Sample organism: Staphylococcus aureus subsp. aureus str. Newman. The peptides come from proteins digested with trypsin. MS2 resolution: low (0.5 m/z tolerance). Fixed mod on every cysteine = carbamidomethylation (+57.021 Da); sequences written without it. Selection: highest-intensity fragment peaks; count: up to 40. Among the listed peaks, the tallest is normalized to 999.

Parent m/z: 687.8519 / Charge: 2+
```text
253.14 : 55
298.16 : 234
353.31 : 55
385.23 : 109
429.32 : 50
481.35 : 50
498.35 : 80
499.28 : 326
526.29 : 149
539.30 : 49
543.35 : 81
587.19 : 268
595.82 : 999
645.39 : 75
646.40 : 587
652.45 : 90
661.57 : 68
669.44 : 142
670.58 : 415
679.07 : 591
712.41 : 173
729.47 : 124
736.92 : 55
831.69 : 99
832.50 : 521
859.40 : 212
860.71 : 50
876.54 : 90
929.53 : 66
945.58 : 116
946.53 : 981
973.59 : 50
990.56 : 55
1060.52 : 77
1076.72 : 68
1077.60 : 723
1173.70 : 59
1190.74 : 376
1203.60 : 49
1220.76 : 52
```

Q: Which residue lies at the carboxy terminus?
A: Lysine (K).

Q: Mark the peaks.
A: {"385.23": "y3", "499.28": "y4", "646.40": "y5", "832.50": "y6", "946.53": "y7", "1077.60": "y8", "539.30": "y8^2+", "1190.74": "y9", "595.82": "y9^2+", "652.45": "y10^2+", "298.16": "b3", "429.32": "b4", "543.35": "b5", "729.47": "b6", "876.54": "b7", "990.56": "b8", "1220.76": "b10", "481.35": "y4-18", "929.53": "y7-17", "1060.52": "y8-17", "1173.70": "y9-17", "526.29": "b5-17", "712.41": "b6-17", "859.40": "b7-17", "973.59": "b8-17", "1203.60": "b10-17", "679.07": "parent-18^2+"}

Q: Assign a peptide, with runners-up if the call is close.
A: ALLMNWFNTEK(+8)
Estimated confidence: 99%
Could also be: none close

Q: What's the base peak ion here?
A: That peak, m/z 595.82, is y9^2+: the last 9 residues (LMNWFNTEK), charge 2+.

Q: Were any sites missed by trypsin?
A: Zero missed sites.

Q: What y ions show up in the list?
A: y3, y4, y5, y6, y7, y8, y9 and y10.

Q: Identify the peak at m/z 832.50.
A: The signal at m/z 832.50 is annotated y6: the last 6 residues (WFNTEK), charge 1+.